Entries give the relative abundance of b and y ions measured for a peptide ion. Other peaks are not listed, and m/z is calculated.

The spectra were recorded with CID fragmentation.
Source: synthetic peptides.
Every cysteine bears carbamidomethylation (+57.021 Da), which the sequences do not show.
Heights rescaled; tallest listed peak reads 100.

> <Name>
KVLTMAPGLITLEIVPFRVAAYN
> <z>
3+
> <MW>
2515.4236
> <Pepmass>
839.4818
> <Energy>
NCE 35
# m/z|Relative intensity|label
287.1751|1|b5(2+)
296.1241|1|y2
341.2547|1|b3
347.1876|1|y6(2+)
367.1612|2|y3
371.2200|1|b7(2+)
438.1983|2|y4
442.3024|1|b4
456.2728|1|b9(2+)
469.2481|4|y8(2+)
537.2667|2|y5
563.3386|4|b11(2+)
573.3429|3|b5
575.3244|1|y10(2+)
619.8807|3|b12(2+)
639.8457|2|y11(2+)
644.3800|5|b6
684.4020|8|b13(2+)
693.3679|9|y6
696.3877|2|y12(2+)
740.9440|26|b14(2+)
741.4327|26|b7
746.9116|40|y13(2+)
790.4782|31|b15(2+)
798.4542|100|b8
803.4536|8|y14(2+)
888.5063|2|y16(2+)
911.5383|3|b9
912.5388|4|b17(2+)
937.4890|27|y8
972.5513|4|y18(2+)
990.5894|6|b18(2+)
1024.6223|3|b10
1036.5575|6|y9
1038.0715|13|y19(2+)
1075.6421|38|b20(2+)
1088.5953|3|y20(2+)
1111.1606|52|b21(2+)
1125.6700|1|b11
1145.1375|3|y21(2+)
1149.6415|2|y10
1192.6924|13|b22(2+)
1194.6716|2|y22(2+)
1238.7542|1|b12
1278.6841|2|y11
1367.7966|1|b13
1391.7682|1|y12
1480.8807|1|b14
1492.8158|1|y13
1579.9492|1|b15
END

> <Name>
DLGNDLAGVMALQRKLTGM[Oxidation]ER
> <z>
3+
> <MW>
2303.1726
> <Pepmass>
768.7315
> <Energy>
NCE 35
# m/z|Relative intensity|label
226.1021|1|y3(2+)
229.1183|2|b2
286.1397|2|b3
304.1616|1|y2
305.1367|1|y5(2+)
361.6787|1|y6(2+)
400.1827|3|b4
451.1969|1|y3
503.7768|1|y8(2+)
508.2184|1|y4
515.2096|5|b5
567.8060|2|y9(2+)
609.2661|4|y5
624.3481|2|y10(2+)
628.2937|6|b6
659.8666|5|y11(2+)
699.3308|5|b7
722.3502|3|y6
725.3868|21|y12(2+)
727.8746|2|b14(2+)
756.3522|1|b8
774.9211|3|y13(2+)
791.9221|1|b15(2+)
803.4318|82|y14(2+)
838.9504|100|y15(2+)
848.4642|3|b16(2+)
850.4451|1|y7
855.4207|3|b9
895.4924|51|y16(2+)
898.9880|1|b17(2+)
927.4987|1|b18(2+)
953.0059|36|y17(2+)
986.4612|1|b10
1001.0164|2|b19(2+)
1006.5462|15|y8
1010.0273|20|y18(2+)
1038.5381|92|y19(2+)
1057.4983|1|b11
1065.5377|3|b20(2+)
1134.6049|1|y9
1170.5823|1|b12
1247.6888|1|y10
1298.6409|1|b13
1318.7260|1|y11
1449.7665|1|y12
1582.8370|1|b15
1605.8563|1|y14
1695.9210|1|b16
END

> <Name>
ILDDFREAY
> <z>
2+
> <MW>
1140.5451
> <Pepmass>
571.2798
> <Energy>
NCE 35
# m/z|Relative intensity|label
182.0812|10|y1
227.1754|25|b2
253.1183|2|y2
342.2024|7|b3
343.1689|1|y5(2+)
380.7030|1|b6(2+)
382.1609|1|y3
445.2243|2|b7(2+)
457.2293|8|b4
458.1958|4|y7(2+)
480.7429|21|b8(2+)
514.7378|6|y8(2+)
538.2620|7|y4
604.2977|2|b5
685.3304|13|y5
760.3988|3|b6
800.3574|13|y6
889.4414|6|b7
915.3843|100|y7
960.4785|31|b8
1028.4684|8|y8
END

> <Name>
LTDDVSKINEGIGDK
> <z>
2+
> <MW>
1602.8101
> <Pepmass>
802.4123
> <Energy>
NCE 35
# m/z|Relative intensity|label
262.1397|1|y2
319.1612|18|y3
330.1660|4|b3
366.6798|1|y7(2+)
423.2218|1|y8(2+)
432.2453|4|y4
436.7398|1|b8(2+)
445.1929|13|b4
487.2693|2|y9(2+)
489.2667|28|y5
530.7853|6|y10(2+)
544.2613|19|b5
558.2826|1|b10(2+)
580.3195|9|y11(2+)
586.7933|4|b11(2+)
618.3093|8|y6
631.2933|11|b6
637.8329|34|y12(2+)
643.3353|1|b12(2+)
671.8461|5|b13(2+)
695.3464|33|y13(2+)
729.3596|4|b14(2+)
732.3522|51|y7
745.8703|31|y14(2+)
759.3883|12|b7
845.4363|63|y8
872.4724|24|b8
973.5313|38|y9
986.5153|6|b9
1060.5634|100|y10
1115.5579|22|b10
1159.6317|18|y11
1172.5793|4|b11
1274.6587|7|y12
1285.6635|18|b12
1342.6849|2|b13
1389.6857|8|y13
1457.7118|15|b14
1490.7333|1|y14
END

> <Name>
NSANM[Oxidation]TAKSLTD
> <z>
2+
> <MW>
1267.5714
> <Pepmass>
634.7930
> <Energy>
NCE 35
# m/z|Relative intensity|label
202.0822|5|b2
235.0925|37|y2
273.1194|4|b3
348.1765|3|y3
368.1978|1|y7(2+)
387.1623|3|b4
435.2086|7|y4
461.2084|8|b9(2+)
498.7370|4|y9(2+)
517.7504|11|b10(2+)
534.1977|18|b5
534.2555|18|y10(2+)
563.3035|16|y5
568.2742|93|b11(2+)
577.7715|9|y11(2+)
634.3406|1|y6
706.2825|15|b7
735.3883|12|y7
834.3774|17|b8
882.4237|9|y8
921.4095|11|b9
996.4666|17|y9
1034.4935|100|b10
1067.5038|8|y10
1135.5413|1|b11
1154.5358|1|y11
END

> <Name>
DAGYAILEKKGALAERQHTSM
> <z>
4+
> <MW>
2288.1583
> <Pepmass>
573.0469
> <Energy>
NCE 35
# m/z|Relative intensity|label
187.0713|23|b2
237.0903|7|y2
238.1021|1|y4(2+)
244.0928|17|b3
253.7904|1|y6(3+)
296.8046|1|y7(3+)
302.1314|1|y5(2+)
320.4836|2|y8(3+)
338.1380|5|y3
358.1783|1|y9(3+)
363.8695|1|b10(3+)
380.1819|6|y6(2+)
381.8574|1|y10(3+)
400.8645|1|y11(3+)
406.5557|2|b12(3+)
407.1561|12|b4
443.5628|4|y12(3+)
444.7032|1|y7(2+)
467.9294|1|b14(3+)
475.1969|4|y4
478.1932|9|b5
480.2218|9|y8(2+)
481.2531|3|b9(2+)
486.2611|57|y13(3+)
510.9436|1|b15(3+)
529.2753|9|y14(3+)
562.9773|2|b16(3+)
566.9700|3|y15(3+)
573.8113|1|b11(2+)
591.2773|6|b6
600.7932|20|y11(2+)
603.2555|1|y5
604.6647|54|y16(3+)
605.6635|24|b17(3+)
609.3299|2|b12(2+)
664.8406|11|y12(2+)
682.6982|100|y18(3+)
685.0323|29|b19(3+)
701.3904|13|b14(2+)
701.7054|13|y19(3+)
714.0430|21|b20(3+)
725.3844|7|y20(3+)
728.8881|34|y13(2+)
759.3566|2|y6
793.4094|8|y14(2+)
833.4039|7|b8
843.9623|1|b16(2+)
849.9514|15|y15(2+)
888.3992|1|y7
906.4935|3|y16(2+)
907.9916|1|b17(2+)
942.0120|3|y17(2+)
959.4363|1|y8
961.4989|1|b9
976.5211|1|b18(2+)
1023.5437|1|y18(2+)
1052.0544|1|y19(2+)
1072.5204|1|y9
1089.5939|1|b10
1143.5575|1|y10
1200.5790|1|y11
1330.7366|1|b13
END

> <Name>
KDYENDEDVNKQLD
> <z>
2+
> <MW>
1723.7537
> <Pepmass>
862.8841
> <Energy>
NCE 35
# m/z|Relative intensity|label
244.1292|1|b2
247.1288|1|y2
375.1874|4|y3
407.1925|3|b3
416.2140|1|y7(2+)
447.6774|1|b7(2+)
480.7353|1|y8(2+)
503.2824|7|y4
505.1909|1|b8(2+)
536.2351|6|b4
538.2487|1|y9(2+)
554.7251|1|b9(2+)
595.2702|1|y10(2+)
611.7466|1|b10(2+)
617.3253|13|y5
650.2780|3|b5
675.7941|5|b11(2+)
716.3937|18|y6
739.8234|37|b12(2+)
741.3232|3|y12(2+)
765.3050|33|b6
796.3654|100|b13(2+)
831.4207|9|y7
894.3476|12|b7
960.4633|18|y8
1009.3745|39|b8
1075.4902|6|y9
1108.4429|34|b9
1189.5331|10|y10
1222.4858|23|b10
1318.5757|3|y11
1350.5808|41|b11
1478.6394|1|b12
1481.6390|11|y12
1591.7235|1|b13
1596.6660|7|y13
END

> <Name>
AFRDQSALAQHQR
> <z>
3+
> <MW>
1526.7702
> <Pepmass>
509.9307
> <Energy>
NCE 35
# m/z|Relative intensity|label
152.0924|1|y2(2+)
175.1190|13|y1
188.1106|1|b3(2+)
219.1128|2|b2
220.6219|11|y3(2+)
284.6512|3|y4(2+)
303.1775|32|y2
309.6534|2|b5(2+)
320.1697|26|y5(2+)
353.1694|5|b6(2+)
375.2139|14|b3
376.7117|23|y6(2+)
388.6879|11|b7(2+)
412.2303|10|y7(2+)
440.2365|63|y3
445.2299|25|b8(2+)
480.7485|13|b9(2+)
490.2408|20|b4
519.7756|3|y9(2+)
544.7778|4|b10(2+)
568.2950|70|y4
577.2891|7|y10(2+)
613.3073|22|b11(2+)
618.2994|10|b5
639.3322|100|y5
655.3396|7|y11(2+)
677.3365|19|b12(2+)
705.3315|15|b6
728.8738|3|y12(2+)
752.4162|30|y6
776.3686|59|b7
823.4533|3|y7
889.4526|27|b8
910.4854|1|y8
960.4897|10|b9
1088.5483|9|b10
1225.6073|1|b11
END

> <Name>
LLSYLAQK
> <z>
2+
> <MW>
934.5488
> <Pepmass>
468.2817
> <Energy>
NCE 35
# m/z|Relative intensity|label
147.1128|1|y1
227.1754|27|b2
230.1499|1|y4(2+)
275.1714|1|y2
314.2074|3|b3
346.2085|6|y3
355.1976|1|y6(2+)
411.7396|1|y7(2+)
459.2926|90|y4
477.2708|1|b4
590.3548|2|b5
622.3559|6|y5
661.3920|1|b6
709.3879|100|y6
789.4505|2|b7
822.4720|3|y7
END

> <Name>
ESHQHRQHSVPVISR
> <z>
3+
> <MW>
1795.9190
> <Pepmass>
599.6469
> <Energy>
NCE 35
# m/z|Relative intensity|label
175.1190|1|y1
177.5740|1|b3(2+)
188.1212|1|y3(2+)
217.0819|1|b2
241.6033|1|b4(2+)
262.1510|2|y2
286.1818|3|y5(2+)
310.1328|1|b5(2+)
354.1408|4|b3
375.2350|3|y3
379.2320|4|y7(2+)
388.1833|2|b6(2+)
447.7614|6|y8(2+)
452.2126|4|b7(2+)
474.3035|3|y4
482.1994|7|b4
511.7907|18|y9(2+)
520.7421|18|b8(2+)
564.2581|23|b9(2+)
571.3562|100|y5
589.8412|56|y10(2+)
613.7923|7|b10(2+)
619.2583|3|b5
658.3707|57|y11(2+)
662.3187|1|b11(2+)
670.4246|22|y6
711.8529|5|b12(2+)
757.4567|27|y7
768.3950|6|b13(2+)
775.3594|5|b6
790.9294|5|y13(2+)
811.9109|5|b14(2+)
834.4455|5|y14(2+)
894.5156|6|y8
903.4180|2|b7
1022.5742|2|y9
1040.4769|1|b8
1127.5089|1|b9
1226.5774|1|b10
1315.7341|1|y11
END

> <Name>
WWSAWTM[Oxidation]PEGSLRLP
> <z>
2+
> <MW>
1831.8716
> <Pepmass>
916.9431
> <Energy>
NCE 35
# m/z|Relative intensity|label
373.1659|10|b2
385.2558|9|y3
386.2216|1|y7(2+)
460.1979|6|b3
498.3398|9|y4
508.2657|4|y9(2+)
531.2350|7|b4
585.3719|9|y5
642.3933|19|y6
651.8292|5|y11(2+)
687.3477|11|y12(2+)
717.3143|8|b5
730.8638|6|y13(2+)
771.4359|16|y7
802.8694|12|b13(2+)
818.3621|17|b6
823.9034|11|y14(2+)
859.4114|52|b14(2+)
868.4887|100|y8
965.3975|13|b7
1015.5241|13|y9
1062.4502|1|b8
1116.5718|16|y10
1191.4928|7|b9
1302.6511|19|y11
1335.5463|4|b11
1373.6882|8|y12
1448.6304|5|b12
1460.7202|23|y13
1604.7314|6|b13
1717.8156|2|b14
END